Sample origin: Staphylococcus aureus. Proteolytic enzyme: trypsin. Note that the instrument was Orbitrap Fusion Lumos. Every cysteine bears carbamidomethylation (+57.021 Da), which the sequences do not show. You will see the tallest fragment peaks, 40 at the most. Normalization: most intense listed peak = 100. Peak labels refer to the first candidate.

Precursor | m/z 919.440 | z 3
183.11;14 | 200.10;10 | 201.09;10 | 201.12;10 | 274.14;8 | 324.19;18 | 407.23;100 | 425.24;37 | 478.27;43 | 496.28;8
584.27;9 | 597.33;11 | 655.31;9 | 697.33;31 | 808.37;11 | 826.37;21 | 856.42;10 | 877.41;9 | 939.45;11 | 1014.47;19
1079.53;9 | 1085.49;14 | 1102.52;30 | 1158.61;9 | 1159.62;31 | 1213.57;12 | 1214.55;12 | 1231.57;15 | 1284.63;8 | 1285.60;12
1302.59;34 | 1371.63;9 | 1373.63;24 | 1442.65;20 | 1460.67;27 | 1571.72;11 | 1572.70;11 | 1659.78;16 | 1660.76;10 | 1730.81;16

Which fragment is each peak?
y6 = 697.33, y7 = 826.37, y8 = 939.45, y9 = 1102.52, y10 = 1231.57, y11 = 1302.59, y12 = 1373.63, y13 = 1460.67, y15 = 1659.78, y16 = 1730.81, b3 = 324.19, b4 = 425.24, b5 = 496.28, b6 = 597.33, y2-H2O = 200.10, y2-NH3 = 201.09, y9-NH3 = 1085.49, y10-H2O = 1213.57, y10-NH3 = 1214.55, y13-H2O = 1442.65, y14-NH3 = 1571.72, b4-H2O = 407.23, b5-H2O = 478.27, b12-H2O = 1079.53, internal VT-H2O = 183.11, internal VT = 201.12, internal TAT = 274.14

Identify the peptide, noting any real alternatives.
[Gln->pyro-Glu]-QIVTATGDGSIAAQSAAEYIEHLNDQA, probability 0.99

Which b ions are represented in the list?
b3, b4, b5 and b6.